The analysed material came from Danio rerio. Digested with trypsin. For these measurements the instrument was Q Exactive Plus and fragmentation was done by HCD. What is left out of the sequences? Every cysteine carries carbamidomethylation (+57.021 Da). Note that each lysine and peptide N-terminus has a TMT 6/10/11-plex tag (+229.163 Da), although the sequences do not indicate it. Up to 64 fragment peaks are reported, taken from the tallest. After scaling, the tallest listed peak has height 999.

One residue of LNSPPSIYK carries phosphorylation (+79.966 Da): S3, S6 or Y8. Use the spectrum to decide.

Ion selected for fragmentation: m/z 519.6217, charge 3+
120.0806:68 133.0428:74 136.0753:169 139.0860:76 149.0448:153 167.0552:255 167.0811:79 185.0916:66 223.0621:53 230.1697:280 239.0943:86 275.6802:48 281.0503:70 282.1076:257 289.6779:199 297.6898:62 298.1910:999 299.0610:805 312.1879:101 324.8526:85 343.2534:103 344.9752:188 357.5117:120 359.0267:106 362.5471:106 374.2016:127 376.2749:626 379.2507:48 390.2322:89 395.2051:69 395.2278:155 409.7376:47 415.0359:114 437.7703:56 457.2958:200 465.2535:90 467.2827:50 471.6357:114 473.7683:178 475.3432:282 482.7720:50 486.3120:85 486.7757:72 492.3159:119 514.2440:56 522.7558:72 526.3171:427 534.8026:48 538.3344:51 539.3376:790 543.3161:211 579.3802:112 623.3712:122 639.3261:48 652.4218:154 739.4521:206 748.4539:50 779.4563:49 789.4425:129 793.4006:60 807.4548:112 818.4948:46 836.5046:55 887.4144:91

The residue carrying it is S3: LNS(+79.97)PPSIYK. Fits S3, not S6: y6++ at 467.2827, y4 at 739.4521 and y5 at 836.5046. The ion evidence from y2 at 539.3376, y3 at 652.4218 and y4 at 739.4521 matches a modified S3 and not a modification on Y8.

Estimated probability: 99%
Marked peaks: {"y1 +K": 376.2749, "y2 +Y": 539.3376, "y3 +I": 652.4218, "y4 +S": 739.4521, "y5 +P": 836.5046, "y6++ +P": 467.2827, "b1 +L": 343.2534, "b2 +N": 457.2958, "y5-H2O": 818.4948, "b3-H3PO4": 526.3171, "b4-H3PO4": 623.3712, "b6-H3PO4": 807.4548, "b6-H2O": 887.4144, "PPSI internal": 395.2278, "imm. Y": 136.0753, "cleaved tag": 230.1697}